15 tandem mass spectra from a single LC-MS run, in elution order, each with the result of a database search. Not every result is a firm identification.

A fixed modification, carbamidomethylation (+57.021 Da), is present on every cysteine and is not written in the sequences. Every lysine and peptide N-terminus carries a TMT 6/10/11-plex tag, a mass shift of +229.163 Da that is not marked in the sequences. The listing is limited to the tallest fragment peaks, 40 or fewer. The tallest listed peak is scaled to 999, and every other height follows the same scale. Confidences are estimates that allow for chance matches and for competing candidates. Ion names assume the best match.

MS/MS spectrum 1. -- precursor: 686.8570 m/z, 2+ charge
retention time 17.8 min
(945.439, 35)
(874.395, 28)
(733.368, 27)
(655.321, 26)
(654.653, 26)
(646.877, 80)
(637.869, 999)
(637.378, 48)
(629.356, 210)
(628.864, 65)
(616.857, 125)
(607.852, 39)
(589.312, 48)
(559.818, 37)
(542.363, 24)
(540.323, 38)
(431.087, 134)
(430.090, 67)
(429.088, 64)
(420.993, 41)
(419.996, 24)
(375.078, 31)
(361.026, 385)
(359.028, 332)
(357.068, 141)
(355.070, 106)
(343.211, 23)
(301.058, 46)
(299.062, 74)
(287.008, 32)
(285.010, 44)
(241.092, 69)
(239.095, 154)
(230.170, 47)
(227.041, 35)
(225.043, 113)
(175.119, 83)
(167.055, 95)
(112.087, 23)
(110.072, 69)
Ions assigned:
y1 +R 175.119
y3 +PA 343.211
b3 +VGR 542.363
y7-H3PO4 733.368
precursor-H3PO4(2+) 637.869
imm H 110.072
imm R-NH3 112.087
intact tag 230.170
Putative IDs:
1. VGRPHSS[+79.9663]PAR	0.70
2. VGRPHS[+79.9663]SPAR	0.20
Taxon: Mus musculus

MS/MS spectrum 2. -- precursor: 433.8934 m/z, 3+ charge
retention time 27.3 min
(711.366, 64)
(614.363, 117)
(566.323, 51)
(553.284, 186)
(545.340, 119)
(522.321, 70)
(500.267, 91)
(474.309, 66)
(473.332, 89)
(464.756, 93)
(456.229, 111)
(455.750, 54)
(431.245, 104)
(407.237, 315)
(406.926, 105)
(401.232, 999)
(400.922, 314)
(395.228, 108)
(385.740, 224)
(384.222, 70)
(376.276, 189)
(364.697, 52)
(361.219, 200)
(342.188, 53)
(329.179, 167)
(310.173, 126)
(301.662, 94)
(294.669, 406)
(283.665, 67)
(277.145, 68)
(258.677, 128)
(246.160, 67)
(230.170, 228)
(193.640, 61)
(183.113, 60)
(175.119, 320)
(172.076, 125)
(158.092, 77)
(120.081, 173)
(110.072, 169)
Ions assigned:
y1 +R 175.119
y3 +SV 361.219
y4 +I 474.309
y5 +A 545.340
b1(2+) +R 193.640
b3(2+) +SD 294.669
y1-NH3 158.092
y6-H3PO4 614.363
b4-H3PO4(2+) 329.179
b5-H3PO4(2+) 364.697
b7-H3PO4(2+) 464.756
precursor-H3PO4(3+) 401.232
intact tag 230.170
Putative IDs:
1. RSDS[+79.9663]AISVR	0.98
Mods: phosphorylation on S4
Error: +2.8 ppm
Intensity explained: 47%
Taxon: Mus musculus

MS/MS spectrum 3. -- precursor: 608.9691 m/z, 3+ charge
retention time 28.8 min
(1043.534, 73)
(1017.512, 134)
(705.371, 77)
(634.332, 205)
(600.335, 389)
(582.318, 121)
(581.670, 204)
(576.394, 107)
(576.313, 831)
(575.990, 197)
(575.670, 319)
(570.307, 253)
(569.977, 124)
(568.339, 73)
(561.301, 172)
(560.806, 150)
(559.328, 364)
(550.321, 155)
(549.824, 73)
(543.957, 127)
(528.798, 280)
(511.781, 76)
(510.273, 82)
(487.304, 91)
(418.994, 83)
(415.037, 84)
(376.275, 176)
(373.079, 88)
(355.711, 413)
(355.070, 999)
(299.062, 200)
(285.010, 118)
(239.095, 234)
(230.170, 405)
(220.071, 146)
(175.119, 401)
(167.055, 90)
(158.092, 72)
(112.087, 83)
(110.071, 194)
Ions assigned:
y1 +R 175.119
y5 634.332
y6 +A 705.371
y9 +PSQ 1017.512
y1-NH3 158.092
b5-H3PO4(2+) 355.711
b8-H3PO4(2+) 511.781
precursor-H3PO4(3+) 576.313
imm R-NH3 112.087
intact tag 230.170
Putative IDs:
1. RSPAS[+79.9663]PSQAPYAQR	0.80
2. RS[+79.9663]PASPSQAPYAQR	0.10
Taxon: Mus musculus

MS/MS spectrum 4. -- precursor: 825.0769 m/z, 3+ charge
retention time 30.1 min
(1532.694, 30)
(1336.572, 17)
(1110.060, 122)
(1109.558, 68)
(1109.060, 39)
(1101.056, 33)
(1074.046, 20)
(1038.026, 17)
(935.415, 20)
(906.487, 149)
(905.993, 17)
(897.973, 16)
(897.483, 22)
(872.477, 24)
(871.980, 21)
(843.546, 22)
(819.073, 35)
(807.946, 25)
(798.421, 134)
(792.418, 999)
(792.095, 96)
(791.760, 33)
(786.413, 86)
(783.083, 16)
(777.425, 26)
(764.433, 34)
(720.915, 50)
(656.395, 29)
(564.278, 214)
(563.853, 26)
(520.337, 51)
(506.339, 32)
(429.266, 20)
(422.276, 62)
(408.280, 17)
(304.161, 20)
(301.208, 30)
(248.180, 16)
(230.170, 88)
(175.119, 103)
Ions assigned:
y1 +R 175.119
y2 +E 304.161
y4 +PY 564.278
b1 +A 301.208
b2 +Q 429.266
b4 +GK 843.546
b4(2+) 422.276
b6(2+) +PV 520.337
b7(2+) +S 563.853
b9(2+) +GQ 656.395
b10(2+) +E 720.915
b11(2+) +S 764.433
b12(2+) +S 807.946
b13(2+) +Q 871.980
y8-H3PO4 935.415
y12-H3PO4 1336.572
y14-H3PO4 1532.694
y17-H3PO4(2+) 1038.026
b14-H3PO4(2+) 906.487
b17-H3PO4(2+) 1101.056
precursor-H3PO4(3+) 792.418
precursor-H2O(3+) 819.073
intact tag 230.170
b13(2+) 13C 872.477
Putative IDs:
1. AQGKPVSGQESSQS[+79.9663]PYER	0.99
Mods: phosphorylation on S14
Error: +1.5 ppm
Intensity explained: 74%
Taxon: Mus musculus

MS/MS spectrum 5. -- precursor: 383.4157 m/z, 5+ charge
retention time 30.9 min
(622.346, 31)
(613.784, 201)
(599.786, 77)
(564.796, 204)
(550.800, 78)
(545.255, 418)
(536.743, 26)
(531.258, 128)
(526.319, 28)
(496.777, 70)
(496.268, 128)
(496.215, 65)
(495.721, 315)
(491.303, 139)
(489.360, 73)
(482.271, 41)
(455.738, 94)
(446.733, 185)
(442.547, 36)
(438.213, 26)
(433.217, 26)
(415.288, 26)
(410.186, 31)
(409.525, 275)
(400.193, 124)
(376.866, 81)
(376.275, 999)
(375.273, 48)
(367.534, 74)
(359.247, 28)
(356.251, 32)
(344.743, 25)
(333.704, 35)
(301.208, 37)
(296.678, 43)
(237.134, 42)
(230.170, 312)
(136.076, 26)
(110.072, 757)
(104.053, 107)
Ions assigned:
y1 +K 376.275
y2 +L 489.360
b5(2+) 438.213
b6(2+) +D 495.721
b7(2+) +V 545.255
b8(2+) +H 613.784
b8(3+) 409.525
b9(3+) +V 442.547
y1-NH3 359.247
b3-H3PO4(2+) 296.678
b6-H3PO4(2+) 446.733
b7-H3PO4(2+) 496.268
b7-NH3(2+) 536.743
b8-H3PO4(2+) 564.796
int VH 237.134
imm H 110.072
intact tag 230.170
Putative IDs:
1. RHS[+79.9663]GQDVHVVLK	0.99
Mods: phosphorylation on S3
Error: -1.5 ppm
Intensity explained: 74%
Taxon: Mus musculus

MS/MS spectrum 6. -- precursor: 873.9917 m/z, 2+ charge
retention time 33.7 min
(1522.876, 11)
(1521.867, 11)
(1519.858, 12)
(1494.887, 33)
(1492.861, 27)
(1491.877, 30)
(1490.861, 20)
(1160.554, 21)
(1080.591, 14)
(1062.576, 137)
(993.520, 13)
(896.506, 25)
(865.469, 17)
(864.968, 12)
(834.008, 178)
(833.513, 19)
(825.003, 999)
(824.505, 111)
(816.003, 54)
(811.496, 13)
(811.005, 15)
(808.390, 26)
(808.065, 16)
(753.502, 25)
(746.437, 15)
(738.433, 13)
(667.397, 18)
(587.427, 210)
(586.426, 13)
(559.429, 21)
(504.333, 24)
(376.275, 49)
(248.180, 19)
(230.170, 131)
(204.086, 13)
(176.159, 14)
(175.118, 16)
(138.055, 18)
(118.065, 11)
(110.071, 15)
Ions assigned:
y1 +K 376.275
y2 +Q 504.333
y3 +Y 667.397
y4 +A 738.433
y6 +SA 896.506
y8 +PS[+79.9663] 1160.554
b1 +K 587.427
b6 1080.591
b3-H3PO4 753.502
b6-H2O 1062.576
a1 559.429
precursor-H3PO4(2+) 825.003
intact tag 230.170
Putative IDs:
1. KPS[+79.9663]SAAYQK	0.95
Mods: phosphorylation on S3
Error: +0.2 ppm
Intensity explained: 69%
Taxon: Mus musculus

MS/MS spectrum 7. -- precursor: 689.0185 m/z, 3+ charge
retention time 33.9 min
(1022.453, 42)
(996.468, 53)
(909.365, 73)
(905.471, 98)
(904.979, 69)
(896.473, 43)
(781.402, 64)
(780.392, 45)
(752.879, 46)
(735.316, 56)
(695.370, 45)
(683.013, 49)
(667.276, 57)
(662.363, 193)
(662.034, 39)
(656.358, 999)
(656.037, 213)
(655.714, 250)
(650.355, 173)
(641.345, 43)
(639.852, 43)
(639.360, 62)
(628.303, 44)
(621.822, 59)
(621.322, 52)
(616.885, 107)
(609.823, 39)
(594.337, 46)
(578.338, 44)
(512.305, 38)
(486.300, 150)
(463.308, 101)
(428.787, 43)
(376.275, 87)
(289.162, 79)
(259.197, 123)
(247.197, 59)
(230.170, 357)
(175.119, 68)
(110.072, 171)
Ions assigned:
y1 +K 376.275
y2 +S 463.308
y3 +D 578.338
y5 +SD 780.392
y7 +SE 996.468
b4-H3PO4(2+) 428.787
b5-H3PO4(2+) 486.300
b7-H3PO4(2+) 594.337
b9-H3PO4(2+) 695.370
b10-H3PO4(2+) 752.879
precursor-H3PO4(3+) 656.358
precursor-H2O(3+) 683.013
intact tag 230.170
Putative IDs:
1. KSLS[+79.9663]DSESDDSK	0.75
2. KS[+79.9663]LSDSESDDSK	0.20
Taxon: Mus musculus

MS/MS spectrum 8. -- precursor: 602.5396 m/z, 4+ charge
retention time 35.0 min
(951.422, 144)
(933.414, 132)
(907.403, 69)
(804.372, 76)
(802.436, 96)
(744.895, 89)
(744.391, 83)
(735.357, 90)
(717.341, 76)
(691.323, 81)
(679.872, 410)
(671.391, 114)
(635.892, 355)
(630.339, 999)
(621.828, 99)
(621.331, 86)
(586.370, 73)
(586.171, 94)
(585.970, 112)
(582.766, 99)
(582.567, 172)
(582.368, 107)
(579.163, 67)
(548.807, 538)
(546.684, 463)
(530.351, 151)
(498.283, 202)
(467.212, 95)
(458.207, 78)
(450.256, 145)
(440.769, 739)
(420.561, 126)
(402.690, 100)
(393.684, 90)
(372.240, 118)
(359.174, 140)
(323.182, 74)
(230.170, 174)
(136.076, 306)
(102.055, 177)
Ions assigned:
y3 +PGK 530.351
y5(2+) +GR 372.240
y6(2+) +H 440.769
y7(2+) +D 498.283
y8(2+) +T 548.807
y9(2+) +Y 630.339
y9(3+) 420.561
y10(2+) +V 679.872
y11(2+) +E 744.391
b2 +GY 450.256
y9-H2O(2+) 621.331
y9-NH3(2+) 621.828
b5-H3PO4 735.357
b7-H3PO4 951.422
imm E 102.055
imm Y 136.076
intact tag 230.170
y11(2+) 13C 744.895
Putative IDs:
1. GYTS[+79.9663]DSEVYTDHGRPGK	0.55
2. GYT[+79.9663]SDSEVYTDHGRPGK	0.20
3. GYTSDS[+79.9663]EVYTDHGRPGK	0.20
Taxon: Mus musculus

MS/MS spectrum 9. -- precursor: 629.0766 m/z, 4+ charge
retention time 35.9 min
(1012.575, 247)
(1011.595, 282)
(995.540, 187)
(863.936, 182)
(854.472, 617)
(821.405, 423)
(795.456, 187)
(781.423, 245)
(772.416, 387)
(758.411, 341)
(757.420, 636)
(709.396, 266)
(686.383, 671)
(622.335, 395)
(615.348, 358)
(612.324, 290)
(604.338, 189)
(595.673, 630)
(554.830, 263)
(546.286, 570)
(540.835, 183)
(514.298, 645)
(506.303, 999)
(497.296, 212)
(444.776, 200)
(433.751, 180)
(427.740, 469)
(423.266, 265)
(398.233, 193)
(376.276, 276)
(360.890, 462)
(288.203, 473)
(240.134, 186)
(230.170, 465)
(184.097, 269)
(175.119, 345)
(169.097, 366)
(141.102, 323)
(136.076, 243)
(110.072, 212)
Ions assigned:
y1 +R 175.119
y2 +I 288.203
y4 +PE 514.298
y5 +T 615.348
y6 +A 686.383
y7 +A 757.420
y8 +P 854.472
y8(2+) 427.740
b4(2+) 423.266
b6-H3PO4 1011.595
b6-H3PO4(2+) 506.303
b6-H2O(2+) 546.286
b7-H3PO4(2+) 554.830
b10-H3PO4(2+) 709.396
b12-H3PO4(2+) 781.423
b12-H2O(2+) 821.405
int PA-CO 141.102
int PA 169.097
int PAA 240.134
intact tag 230.170
Putative IDs:
1. GNKSPS[+79.9663]PPPDGSPAATPEIR	0.80
2. GNKS[+79.9663]PSPPPDGSPAATPEIR	0.20
Taxon: Mus musculus

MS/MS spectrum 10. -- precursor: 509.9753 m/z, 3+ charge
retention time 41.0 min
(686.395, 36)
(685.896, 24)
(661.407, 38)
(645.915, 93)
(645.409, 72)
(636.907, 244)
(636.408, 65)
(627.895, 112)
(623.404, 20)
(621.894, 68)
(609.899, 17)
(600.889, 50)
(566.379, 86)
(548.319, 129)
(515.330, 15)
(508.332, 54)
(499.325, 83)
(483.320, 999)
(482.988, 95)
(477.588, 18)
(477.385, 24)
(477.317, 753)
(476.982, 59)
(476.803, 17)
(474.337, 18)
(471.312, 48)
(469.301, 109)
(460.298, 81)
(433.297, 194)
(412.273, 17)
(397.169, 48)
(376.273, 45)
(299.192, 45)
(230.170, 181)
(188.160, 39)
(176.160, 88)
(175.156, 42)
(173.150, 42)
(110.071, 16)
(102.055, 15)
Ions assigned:
y1 +K 376.273
y2 +G 433.297
y3 +D 548.319
y4 +L 661.407
y6(2+) +IK 566.379
b1 +S[+79.9663] 397.169
b2-H3PO4 412.273
b5-H3PO4(2+) 499.325
precursor-H3PO4(3+) 477.317
intact tag 230.170
Putative IDs:
1. S[+79.9663]IKLDGK	0.99
Mods: phosphorylation on S1
Error: -0.1 ppm
Intensity explained: 37%
Taxon: Mus musculus

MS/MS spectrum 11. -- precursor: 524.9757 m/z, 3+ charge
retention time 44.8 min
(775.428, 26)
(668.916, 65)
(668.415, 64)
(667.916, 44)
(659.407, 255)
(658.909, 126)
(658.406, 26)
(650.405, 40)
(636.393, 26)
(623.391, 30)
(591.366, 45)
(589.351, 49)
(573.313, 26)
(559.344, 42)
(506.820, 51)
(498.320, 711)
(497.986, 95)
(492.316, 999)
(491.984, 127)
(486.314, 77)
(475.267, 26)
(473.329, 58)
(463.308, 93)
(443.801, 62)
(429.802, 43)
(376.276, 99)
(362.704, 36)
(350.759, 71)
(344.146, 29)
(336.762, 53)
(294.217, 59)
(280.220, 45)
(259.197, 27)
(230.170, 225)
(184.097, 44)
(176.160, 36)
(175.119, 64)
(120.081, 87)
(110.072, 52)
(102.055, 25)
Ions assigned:
y1 +K 376.276
y2 +S 463.308
b1(2+) +K 294.217
b2(2+) +L 350.759
b3(2+) +W 443.801
y4-H3PO4 589.351
y5-H3PO4 775.428
b5-H3PO4(2+) 506.820
precursor-H3PO4(3+) 492.316
intact tag 230.170
Putative IDs:
1. KLWGS[+79.9663]SK	0.95
Mods: phosphorylation on S5
Error: +0.5 ppm
Intensity explained: 42%
Taxon: Mus musculus

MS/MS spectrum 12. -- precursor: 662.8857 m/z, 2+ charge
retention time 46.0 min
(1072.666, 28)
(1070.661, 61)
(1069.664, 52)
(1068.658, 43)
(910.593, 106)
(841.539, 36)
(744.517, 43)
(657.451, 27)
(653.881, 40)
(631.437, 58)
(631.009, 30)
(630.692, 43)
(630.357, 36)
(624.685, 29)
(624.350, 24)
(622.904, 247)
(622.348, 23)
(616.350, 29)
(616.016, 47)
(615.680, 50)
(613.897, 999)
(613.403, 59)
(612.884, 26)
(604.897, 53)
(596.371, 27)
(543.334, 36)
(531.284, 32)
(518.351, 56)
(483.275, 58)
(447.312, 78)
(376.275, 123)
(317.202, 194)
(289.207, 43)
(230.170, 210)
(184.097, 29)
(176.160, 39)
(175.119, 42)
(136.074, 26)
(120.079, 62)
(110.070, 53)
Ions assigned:
y1 +K 376.275
y2 +A 447.312
y3 +A 518.351
y4 +L 631.437
y5 +I 744.517
b1 +S 317.202
y7-H3PO4 910.593
b3-H3PO4 483.275
a1 289.207
precursor-H3PO4(2+) 613.897
precursor-H2O(2+) 653.881
intact tag 230.170
Putative IDs:
1. SPS[+79.9663]ILAAK	0.98
Mods: phosphorylation on S3
Error: -0.0 ppm
Intensity explained: 61%

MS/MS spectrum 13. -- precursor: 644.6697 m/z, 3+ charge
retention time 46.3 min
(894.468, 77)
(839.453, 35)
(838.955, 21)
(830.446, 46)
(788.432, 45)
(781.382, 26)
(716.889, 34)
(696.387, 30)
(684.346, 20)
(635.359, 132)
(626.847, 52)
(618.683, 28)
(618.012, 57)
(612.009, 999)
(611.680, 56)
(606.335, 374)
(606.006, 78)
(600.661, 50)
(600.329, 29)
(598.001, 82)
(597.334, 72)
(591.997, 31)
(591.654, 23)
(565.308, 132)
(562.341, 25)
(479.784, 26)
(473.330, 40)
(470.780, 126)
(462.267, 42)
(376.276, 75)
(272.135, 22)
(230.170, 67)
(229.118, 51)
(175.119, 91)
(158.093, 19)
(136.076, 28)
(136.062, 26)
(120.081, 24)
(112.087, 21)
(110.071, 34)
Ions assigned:
y1 +R 175.119
y4 +YLN 565.308
y6 +TD 781.382
y7 +L 894.468
b9(2+) 684.346
y1-NH3 158.093
y2-NH3 272.135
b6-H3PO4(2+) 470.780
b9-H3PO4(2+) 635.359
b10-H3PO4(2+) 716.889
b12-H3PO4(2+) 830.446
precursor-H3PO4(3+) 612.009
int DL 229.118
imm R-NH3 112.087
imm Y 136.076
intact tag 230.170
Putative IDs:
1. RLS[+79.9663]RTDLTDYLNR	0.45
2. RLSRT[+79.9663]DLTDYLNR	0.45
Taxon: Mus musculus

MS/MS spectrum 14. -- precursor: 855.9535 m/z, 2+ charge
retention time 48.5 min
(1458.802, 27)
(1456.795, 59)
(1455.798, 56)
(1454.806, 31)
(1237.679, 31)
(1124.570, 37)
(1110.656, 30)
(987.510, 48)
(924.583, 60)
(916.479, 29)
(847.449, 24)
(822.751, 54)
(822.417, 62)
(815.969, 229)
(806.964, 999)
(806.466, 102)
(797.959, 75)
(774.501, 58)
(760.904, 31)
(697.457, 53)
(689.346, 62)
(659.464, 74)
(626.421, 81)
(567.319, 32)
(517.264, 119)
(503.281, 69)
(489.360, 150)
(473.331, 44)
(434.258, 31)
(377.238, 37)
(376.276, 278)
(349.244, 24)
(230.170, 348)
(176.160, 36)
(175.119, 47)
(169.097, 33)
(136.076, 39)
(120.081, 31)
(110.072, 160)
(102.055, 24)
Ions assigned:
y1 +K 376.276
y2 +L 489.360
y3 +H 626.421
y4 +A 697.457
y6 +NI 924.583
y8 +AD 1110.656
b1 +F 377.238
b2 +G 434.258
b3-H3PO4 503.281
b5-H3PO4 689.346
b7-H3PO4 916.479
b8-H3PO4 987.510
b9-H3PO4 1124.570
a1 349.244
precursor-H3PO4(2+) 806.964
precursor-NH3(2+) 847.449
imm H 110.072
imm F 120.081
intact tag 230.170
Putative IDs:
1. FGS[+79.9663]ADNIAHLK	0.99
Mods: phosphorylation on S3
Error: +1.0 ppm
Intensity explained: 67%

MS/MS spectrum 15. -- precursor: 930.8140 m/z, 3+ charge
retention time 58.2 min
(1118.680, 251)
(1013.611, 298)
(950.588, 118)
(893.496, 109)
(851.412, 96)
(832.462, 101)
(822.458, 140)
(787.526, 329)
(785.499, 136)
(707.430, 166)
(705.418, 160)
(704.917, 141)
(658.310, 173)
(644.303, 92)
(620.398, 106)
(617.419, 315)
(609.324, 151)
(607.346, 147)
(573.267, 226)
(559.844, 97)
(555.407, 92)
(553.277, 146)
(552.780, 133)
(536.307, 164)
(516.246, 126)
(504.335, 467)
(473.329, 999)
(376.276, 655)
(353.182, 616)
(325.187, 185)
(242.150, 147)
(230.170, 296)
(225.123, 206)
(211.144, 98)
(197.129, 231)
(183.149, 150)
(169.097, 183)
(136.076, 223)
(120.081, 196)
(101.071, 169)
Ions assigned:
y1 +K 376.276
y2 +Q 504.335
y3 +I 617.419
y5 +GL 787.526
y6 +Y 950.588
y8 +PA 1118.680
y8(2+) 559.844
imm Q 101.071
imm F 120.081
imm Y 136.076
intact tag 230.170
Putative IDs:
1. SLSQS[+79.9663]FENLLDEPAYGLIQK	0.50
2. SLS[+79.9663]QSFENLLDEPAYGLIQK	0.25
3. S[+79.9663]LSQSFENLLDEPAYGLIQK	0.15
Taxon: Mus musculus

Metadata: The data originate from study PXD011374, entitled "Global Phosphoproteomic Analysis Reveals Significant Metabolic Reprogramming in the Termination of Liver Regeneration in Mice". Sampled organism(s): Mus musculus. Recorded for this sample: material: liver; extract: phosphopeptides (IMAC enrichment). The enzyme used for digestion was trypsin. Acquisition: HCD on Q Exactive Plus.